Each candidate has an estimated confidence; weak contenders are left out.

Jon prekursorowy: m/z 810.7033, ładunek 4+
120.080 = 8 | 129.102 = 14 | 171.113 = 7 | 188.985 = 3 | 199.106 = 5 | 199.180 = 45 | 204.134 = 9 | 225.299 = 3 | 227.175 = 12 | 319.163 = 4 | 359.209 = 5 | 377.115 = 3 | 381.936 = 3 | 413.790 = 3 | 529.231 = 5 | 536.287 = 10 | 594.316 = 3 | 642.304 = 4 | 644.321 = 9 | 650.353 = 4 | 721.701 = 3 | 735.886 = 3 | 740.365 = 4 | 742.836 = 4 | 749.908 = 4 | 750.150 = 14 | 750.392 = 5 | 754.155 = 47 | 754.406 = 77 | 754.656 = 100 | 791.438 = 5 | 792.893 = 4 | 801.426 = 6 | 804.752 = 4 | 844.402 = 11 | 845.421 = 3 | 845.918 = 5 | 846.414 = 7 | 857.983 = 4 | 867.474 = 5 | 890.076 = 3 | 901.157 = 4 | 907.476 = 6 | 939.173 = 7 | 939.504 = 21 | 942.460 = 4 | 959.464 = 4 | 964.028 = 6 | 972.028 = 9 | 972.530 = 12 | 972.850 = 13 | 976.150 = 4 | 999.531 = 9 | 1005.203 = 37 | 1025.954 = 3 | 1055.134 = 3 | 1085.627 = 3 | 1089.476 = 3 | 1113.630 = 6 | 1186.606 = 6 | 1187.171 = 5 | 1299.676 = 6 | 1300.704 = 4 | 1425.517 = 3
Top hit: LLPTNTDIFGLKISNSLILDVKAEPIDDGK
Estimated confidence: 0.99
Elemental formula: C146H243N35O47
Matched intensity: 71%
Bond coverage: 15 of 29
Protein match: BPI fold-containing family A member 2 (BPIFA2, Q96DR5)
Taxon: Homo sapiens
Order not fixed by the main ion series: D7-I8, F9-K12, S14-I18, V21-K22, A23-E24, P25-D27, G29-K30
Matched peaks: 754.656 y28++++ 2nd isotope, 754.406 y28++++ isotope, 754.155 y28++++, 199.180 a2, 1005.203 y28+++, 939.504 y26+++ isotope, 129.102 y1-H2O, 972.850 y27+++, 227.175 b2, 844.402 y8, 536.287 y10++, 204.134 y2, 644.321 y6, 120.080 Imm-F, 939.173 y26+++, 964.028 y18++, 1186.606 y11, 1299.676 y12, 907.476 y17++, 791.438 y22+++, 867.474 y24+++, 642.304 int(PTNTDI), 901.157 y25+++, 1300.704 y24++, 319.163 y3

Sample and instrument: Species sampled: Homo sapiens. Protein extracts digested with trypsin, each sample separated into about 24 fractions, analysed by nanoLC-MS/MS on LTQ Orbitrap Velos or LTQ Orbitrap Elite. The enzyme used for digestion was trypsin. Fragmentation type: HCD.